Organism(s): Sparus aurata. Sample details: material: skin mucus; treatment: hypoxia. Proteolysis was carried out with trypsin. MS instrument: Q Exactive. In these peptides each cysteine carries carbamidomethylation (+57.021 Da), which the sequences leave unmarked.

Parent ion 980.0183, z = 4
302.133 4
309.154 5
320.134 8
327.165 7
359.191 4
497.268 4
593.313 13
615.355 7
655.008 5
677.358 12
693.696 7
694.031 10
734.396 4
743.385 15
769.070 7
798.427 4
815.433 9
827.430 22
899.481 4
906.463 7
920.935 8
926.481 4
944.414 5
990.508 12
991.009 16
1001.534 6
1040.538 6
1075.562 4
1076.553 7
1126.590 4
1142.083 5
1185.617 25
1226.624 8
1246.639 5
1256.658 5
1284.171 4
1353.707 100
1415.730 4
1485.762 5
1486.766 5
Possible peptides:
1) APPPPQSSSKPTAPAAPAPTQVATAELPAPSSVAEALQQR (prob. 90%)
Molecular formula: C171H278N48O57; Intensity explained: 73%; Bond coverage: 13 of 39; Species: Sparus aurata
Peaks accounted for:
  1353.707 y(13)
  1185.617 y(11)
  827.430 b(18)(2+)
  991.009 b(21)(2+)+i
  743.385 b(16)(2+)
  593.313 y(11)(2+)
  677.358 y(13)(2+)
  990.508 b(21)(2+)
  815.433 y(7)
  615.355 y(5)
  327.165 internal PTQ
  1001.534 y(9)
  1256.658 y(12)
  1246.639 b(13)
  1485.762 b(16)
  1486.766 b(16)+i
  309.154 internal PTQ-18
  926.481 b(20)(2+)
  497.268 internal PTQVA
  302.133 internal TAE
  1075.562 b(23)(2+)
  798.427 y(15)(2+)